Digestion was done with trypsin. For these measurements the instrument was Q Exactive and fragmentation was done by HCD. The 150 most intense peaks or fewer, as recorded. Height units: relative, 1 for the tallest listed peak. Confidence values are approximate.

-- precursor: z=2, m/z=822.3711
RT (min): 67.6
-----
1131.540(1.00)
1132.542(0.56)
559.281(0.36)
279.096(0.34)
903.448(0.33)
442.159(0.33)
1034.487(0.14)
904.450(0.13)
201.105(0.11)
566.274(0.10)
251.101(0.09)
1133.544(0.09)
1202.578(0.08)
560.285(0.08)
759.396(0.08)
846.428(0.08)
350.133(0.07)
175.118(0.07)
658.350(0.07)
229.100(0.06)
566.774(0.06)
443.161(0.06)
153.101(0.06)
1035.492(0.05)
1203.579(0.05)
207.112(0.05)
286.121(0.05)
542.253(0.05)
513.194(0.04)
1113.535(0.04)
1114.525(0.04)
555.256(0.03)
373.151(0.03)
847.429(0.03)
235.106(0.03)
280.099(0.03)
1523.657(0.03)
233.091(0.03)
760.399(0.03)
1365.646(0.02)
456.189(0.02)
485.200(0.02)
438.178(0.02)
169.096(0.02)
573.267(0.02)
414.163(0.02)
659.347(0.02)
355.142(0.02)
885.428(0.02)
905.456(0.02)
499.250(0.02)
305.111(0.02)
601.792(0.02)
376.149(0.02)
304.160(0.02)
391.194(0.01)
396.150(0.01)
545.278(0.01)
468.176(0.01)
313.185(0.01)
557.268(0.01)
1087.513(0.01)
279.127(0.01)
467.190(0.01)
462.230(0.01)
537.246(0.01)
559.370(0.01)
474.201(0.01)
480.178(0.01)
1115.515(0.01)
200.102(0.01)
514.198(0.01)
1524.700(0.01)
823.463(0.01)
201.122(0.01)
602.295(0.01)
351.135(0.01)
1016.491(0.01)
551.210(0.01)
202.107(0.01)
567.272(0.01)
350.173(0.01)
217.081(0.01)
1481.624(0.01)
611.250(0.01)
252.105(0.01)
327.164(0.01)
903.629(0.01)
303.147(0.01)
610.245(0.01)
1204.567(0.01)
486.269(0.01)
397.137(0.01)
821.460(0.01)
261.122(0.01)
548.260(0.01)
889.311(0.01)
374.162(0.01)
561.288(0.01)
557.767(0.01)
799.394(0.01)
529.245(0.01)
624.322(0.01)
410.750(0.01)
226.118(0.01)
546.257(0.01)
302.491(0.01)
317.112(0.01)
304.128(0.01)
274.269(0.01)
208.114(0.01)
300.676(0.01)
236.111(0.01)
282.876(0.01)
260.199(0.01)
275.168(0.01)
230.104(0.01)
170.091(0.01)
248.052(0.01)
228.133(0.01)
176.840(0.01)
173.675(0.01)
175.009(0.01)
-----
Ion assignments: [(175.118, "y1"), (304.160, "y2"), (391.194, "y3"), (462.230, "y4"), (559.281, "y5"), (658.350, "y6"), (759.396, "y7"), (846.428, "y8"), (903.448, "y9"), (1034.487, "y10"), (1131.540, "y11"), (566.274, "y11^2"), (1202.578, "y12"), (601.792, "y12^2"), (1365.646, "y13"), (279.096, "b2"), (442.159, "b3"), (513.194, "b4"), (610.245, "b5"), (374.162, "y3-NH3"), (542.253, "y5-NH3"), (1113.535, "y11-H2O"), (1114.525, "y11-NH3"), (557.268, "y11-H2O^2"), (251.101, "a2"), (414.163, "a3"), (485.200, "a4"), (169.096, "internal AP"), (201.105, "internal PM-CO"), (201.122, "internal TV"), (207.112, "internal YA-CO"), (217.081, "internal SE"), (229.100, "internal PM"), (235.106, "internal YA"), (286.121, "internal PMG"), (350.133, "internal DYA"), (373.151, "internal PMGS"), (474.201, "internal PMGST"), (573.267, "internal PMGSTV"), (202.107, "internal PM-CO iso1"), (208.114, "internal YA-CO iso1"), (230.104, "internal PM iso1"), (236.111, "internal YA iso1"), (252.105, "a2 iso1"), (280.099, "b2 iso1"), (351.135, "internal DYA iso1"), (443.161, "b3 iso1"), (514.198, "b4 iso1"), (557.767, "y11-H2O^2 iso1"), (560.285, "y5 iso1"), (561.288, "y5 iso2"), (566.774, "y11^2 iso1"), (567.272, "y11^2 iso2"), (602.295, "y12^2 iso1"), (760.399, "y7 iso1"), (847.429, "y8 iso1"), (904.450, "y9 iso1"), (905.456, "y9 iso2"), (1035.492, "y10 iso1"), (1132.542, "y11 iso1"), (1133.544, "y11 iso2"), (1203.579, "y12 iso1")]
Best hit: YDYAPMGSTVPASER
Conf.: 99%
Molecular formula: C71H106N18O25S | Precursor error: -1.3 ppm | Share of listed intensity explained: 90%